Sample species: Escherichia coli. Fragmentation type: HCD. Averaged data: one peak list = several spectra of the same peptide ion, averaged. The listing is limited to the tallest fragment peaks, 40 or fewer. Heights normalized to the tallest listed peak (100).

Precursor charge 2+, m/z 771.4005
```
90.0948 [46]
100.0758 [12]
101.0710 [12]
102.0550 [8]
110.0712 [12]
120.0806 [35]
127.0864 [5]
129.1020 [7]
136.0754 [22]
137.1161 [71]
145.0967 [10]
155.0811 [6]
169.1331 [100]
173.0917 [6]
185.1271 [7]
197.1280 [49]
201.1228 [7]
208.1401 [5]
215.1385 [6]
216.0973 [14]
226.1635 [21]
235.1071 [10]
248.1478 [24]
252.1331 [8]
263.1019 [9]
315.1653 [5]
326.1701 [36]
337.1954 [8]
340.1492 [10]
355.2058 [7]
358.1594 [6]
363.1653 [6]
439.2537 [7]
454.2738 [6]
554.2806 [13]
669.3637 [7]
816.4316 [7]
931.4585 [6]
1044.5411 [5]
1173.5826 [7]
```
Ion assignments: 226.16 y2 +K(+8)A, 355.21 y3 +E, 454.27 y4 +V, 669.36 y6 +SQ, 816.43 y7 +F, 931.46 y8 +D, 1044.54 y9 +L, 1173.58 y10 +E, 173.09 b2 +AT, 337.20 y3-H2O, 155.08 b2-H2O, 252.13 b3-H2O, 145.10 a2, 315.17 SQV internal, 326.17 PVE internal, 340.15 ELD-H2O internal, 358.16 ELD internal, 363.17 FSQ internal, 439.25 PVEL internal, 554.28 PVELD internal, 101.07 imm(Q), 102.06 imm(E), 120.08 imm(F)
Candidate: ATPVELDFSQVEK(+8)A, very strong, 99%
Mods: a heavy SILAC label on K13; Elemental formula: C62[13C]6H108N14[15N]2O24; Monoisotopic mass: 1540.7864 Da; Explained intensity: 37%; From protein: Transcription termination/antitermination protein NusG (nusG, P0AFG0); Position in protein: 168-181; Species: Escherichia coli; Residues the ladder does not order: A1-T2, P3-V4, S9-Q10, K13-A14